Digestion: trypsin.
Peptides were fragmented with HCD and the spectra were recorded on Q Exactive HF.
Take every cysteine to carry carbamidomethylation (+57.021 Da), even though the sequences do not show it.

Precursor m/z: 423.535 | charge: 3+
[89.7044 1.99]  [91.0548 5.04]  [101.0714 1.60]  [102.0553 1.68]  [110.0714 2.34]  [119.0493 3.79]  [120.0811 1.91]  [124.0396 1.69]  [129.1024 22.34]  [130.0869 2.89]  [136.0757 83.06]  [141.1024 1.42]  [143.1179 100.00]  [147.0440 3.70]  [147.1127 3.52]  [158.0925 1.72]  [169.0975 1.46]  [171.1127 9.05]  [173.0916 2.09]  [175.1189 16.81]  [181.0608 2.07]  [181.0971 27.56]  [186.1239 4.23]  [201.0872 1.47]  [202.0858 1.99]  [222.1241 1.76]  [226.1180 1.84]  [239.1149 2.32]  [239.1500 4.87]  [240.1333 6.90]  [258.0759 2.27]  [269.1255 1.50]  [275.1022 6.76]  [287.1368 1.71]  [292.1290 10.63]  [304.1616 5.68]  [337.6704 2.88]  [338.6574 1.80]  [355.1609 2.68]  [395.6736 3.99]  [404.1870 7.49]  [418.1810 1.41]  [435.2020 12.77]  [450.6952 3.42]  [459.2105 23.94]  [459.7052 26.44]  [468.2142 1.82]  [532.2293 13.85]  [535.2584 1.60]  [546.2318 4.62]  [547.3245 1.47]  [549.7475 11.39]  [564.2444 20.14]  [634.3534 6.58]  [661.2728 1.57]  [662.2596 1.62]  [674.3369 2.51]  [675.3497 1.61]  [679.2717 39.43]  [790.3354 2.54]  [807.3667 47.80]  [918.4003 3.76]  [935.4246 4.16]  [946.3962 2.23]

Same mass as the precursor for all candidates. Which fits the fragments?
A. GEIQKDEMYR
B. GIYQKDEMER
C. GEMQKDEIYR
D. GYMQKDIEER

Choose B, GIYQKDEMER. b and y ions matched: 1 for A, 11 for B, 1 for C and 2 for D.

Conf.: high, 99%
Marked peaks:
m/z 175.1189: y1 +R
m/z 304.1616: y2 +E
m/z 435.2020: y3 +M
m/z 564.2444: y4 +E
m/z 679.2717: y5 +D
m/z 807.3667: y6 +K
m/z 404.1870: y6++
m/z 935.4246: y7 +Q
m/z 468.2142: y7++
m/z 549.7475: y8++ +Y
m/z 171.1127: b2 +GI
m/z 158.0925: y1-NH3
m/z 287.1368: y2-NH3
m/z 546.2318: y4-H2O
m/z 790.3354: y6-NH3
m/z 395.6736: y6-NH3++
m/z 918.4003: y7-NH3
m/z 459.2105: y7-H2O++
m/z 459.7052: y7-NH3++
m/z 143.1179: a2
m/z 292.1290: YQ internal
m/z 101.0714: immonium Q
m/z 102.0553: immonium E
m/z 136.0757: immonium Y